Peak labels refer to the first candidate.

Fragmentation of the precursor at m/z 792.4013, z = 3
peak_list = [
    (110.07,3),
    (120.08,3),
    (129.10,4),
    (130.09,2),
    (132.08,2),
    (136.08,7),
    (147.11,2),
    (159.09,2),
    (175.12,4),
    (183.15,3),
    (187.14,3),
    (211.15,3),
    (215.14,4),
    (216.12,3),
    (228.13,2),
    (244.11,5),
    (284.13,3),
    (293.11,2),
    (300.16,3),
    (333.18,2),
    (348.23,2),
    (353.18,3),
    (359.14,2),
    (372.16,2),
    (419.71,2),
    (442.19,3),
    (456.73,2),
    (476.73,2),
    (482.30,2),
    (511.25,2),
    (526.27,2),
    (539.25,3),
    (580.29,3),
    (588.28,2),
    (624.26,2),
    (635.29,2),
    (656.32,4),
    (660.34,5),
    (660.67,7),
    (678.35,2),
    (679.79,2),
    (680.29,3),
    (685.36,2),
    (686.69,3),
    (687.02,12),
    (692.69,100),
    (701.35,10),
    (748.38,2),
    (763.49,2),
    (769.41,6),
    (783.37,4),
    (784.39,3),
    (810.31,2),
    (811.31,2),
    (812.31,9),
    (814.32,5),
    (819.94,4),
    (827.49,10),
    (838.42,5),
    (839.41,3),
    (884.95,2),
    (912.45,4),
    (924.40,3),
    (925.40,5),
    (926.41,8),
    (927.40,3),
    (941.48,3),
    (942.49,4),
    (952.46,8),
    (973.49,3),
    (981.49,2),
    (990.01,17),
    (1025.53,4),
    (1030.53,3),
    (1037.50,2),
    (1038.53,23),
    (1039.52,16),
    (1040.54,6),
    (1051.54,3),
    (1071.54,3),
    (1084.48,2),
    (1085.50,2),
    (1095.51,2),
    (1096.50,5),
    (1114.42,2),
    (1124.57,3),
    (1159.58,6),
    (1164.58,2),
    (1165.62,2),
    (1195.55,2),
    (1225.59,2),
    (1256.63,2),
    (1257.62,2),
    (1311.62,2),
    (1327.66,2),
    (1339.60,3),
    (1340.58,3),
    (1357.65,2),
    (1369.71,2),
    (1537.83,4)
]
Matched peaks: 175.12 is y1, 701.35 is y7, 838.42 is y8, 419.71 is y8²⁺, 952.46 is y9, 476.73 is y9²⁺, 1051.54 is y10, 526.27 is y10²⁺, 1327.66 is y12, 1537.83 is y14, 769.41 is y14²⁺, 819.94 is y15²⁺, 941.48 is y17²⁺, 990.01 is y18²⁺, 1038.53 is y19²⁺, 692.69 is y19³⁺, 300.16 is b3, 981.49 is y18-NH3²⁺, 1030.53 is b10-H2O, 442.19 is internal PNET, 539.25 is internal PPNET, 110.07 is imm H, 136.08 is imm Y
Interpretation: ADIPPNETPLYLVNHGESGPVR [0.90]
PTMs: none; Chemical formula: C105H163N29O34; Theoretical neutral mass: 2374.1917 Da; Error: -4.1 ppm; Share of listed intensity explained: 46%; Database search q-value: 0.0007; From protein: SEC24 homolog D, COPII coat complex component (Sec24d, Q6NXL1); Taxon: Mus musculus; Termini: one end was not made by the enzyme; Stretches of unproven order: A1-I3, N6-E7, P9-L10, Y11-L12, G16-V21

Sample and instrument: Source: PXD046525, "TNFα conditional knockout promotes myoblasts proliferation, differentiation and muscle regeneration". Organism: Mus musculus. Nuclear/cytoplasmic protein kit extraction, sonication, acetone precipitation, trypsin digestion, DTT/IAA; nanoLC (EASY-nLC 1200, 25 cm C18, 90 min gradient) on Orbitrap Exploris 480 with FAIMS (-45/-65 V), DDA top-25 HCD. The sample: material: primary myoblasts; genotype: floxed control (Tnf flox); time: 2 days differentiation; extract: cytoplasmic protein fraction. The peptides result from digestion with trypsin. The mass spectrometer used was Orbitrap Exploris 480, with HCD as the fragmentation method.